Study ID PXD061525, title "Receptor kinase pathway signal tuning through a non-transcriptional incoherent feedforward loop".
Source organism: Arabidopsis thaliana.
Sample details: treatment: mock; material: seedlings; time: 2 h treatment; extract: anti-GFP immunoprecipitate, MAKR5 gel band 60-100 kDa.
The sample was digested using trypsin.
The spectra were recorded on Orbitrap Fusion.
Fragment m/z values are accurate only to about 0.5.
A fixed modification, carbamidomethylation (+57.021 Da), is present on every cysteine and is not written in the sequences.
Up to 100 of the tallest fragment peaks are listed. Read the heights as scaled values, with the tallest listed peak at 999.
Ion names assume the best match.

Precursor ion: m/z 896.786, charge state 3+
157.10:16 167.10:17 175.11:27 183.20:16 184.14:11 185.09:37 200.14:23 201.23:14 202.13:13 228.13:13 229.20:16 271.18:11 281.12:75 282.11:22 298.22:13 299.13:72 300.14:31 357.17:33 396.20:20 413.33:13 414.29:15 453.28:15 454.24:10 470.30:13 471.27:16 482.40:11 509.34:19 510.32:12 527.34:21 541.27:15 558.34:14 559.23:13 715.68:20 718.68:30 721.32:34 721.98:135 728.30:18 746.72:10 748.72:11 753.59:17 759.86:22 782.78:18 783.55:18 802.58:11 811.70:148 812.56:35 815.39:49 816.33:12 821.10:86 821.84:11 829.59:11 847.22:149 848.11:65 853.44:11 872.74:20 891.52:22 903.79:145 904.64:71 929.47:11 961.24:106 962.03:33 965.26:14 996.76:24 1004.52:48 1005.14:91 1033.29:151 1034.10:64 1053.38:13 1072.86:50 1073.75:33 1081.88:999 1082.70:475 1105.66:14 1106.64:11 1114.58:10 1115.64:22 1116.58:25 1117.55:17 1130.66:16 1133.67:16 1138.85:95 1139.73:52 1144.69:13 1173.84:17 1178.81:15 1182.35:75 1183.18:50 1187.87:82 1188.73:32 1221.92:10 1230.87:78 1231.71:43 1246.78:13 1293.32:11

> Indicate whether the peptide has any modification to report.
No.

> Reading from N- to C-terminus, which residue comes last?
It is arginine (R).

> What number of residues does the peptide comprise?
27 residues long.

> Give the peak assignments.
175.11: y1+, 527.34: b5+, 718.68: y14++, 811.70: y16++, 821.10: y25+++, 847.22: y17++, 903.79: y18++, 961.24: y19++, 1004.52: y20++, 1033.29: y21++, 1081.88: y22++, 1138.85: y23++, 1182.35: y24++, 1230.87: y25++

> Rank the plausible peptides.
IDPSNPGSDLAGETAAAMAAASIVFRR
Confidence: very strong, 99%
Runners-up: none

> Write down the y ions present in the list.
y1, y14, y16, y17, y18, y19, y20, y21, y22, y23, y24 and y25.

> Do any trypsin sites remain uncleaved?
1: after R26.

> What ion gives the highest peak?
m/z 1081.88 is identified as y22++, representing the last 22 residues (PGSDLAGETAAAMAAASIVFRR), charge 2+.

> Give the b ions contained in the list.
b5.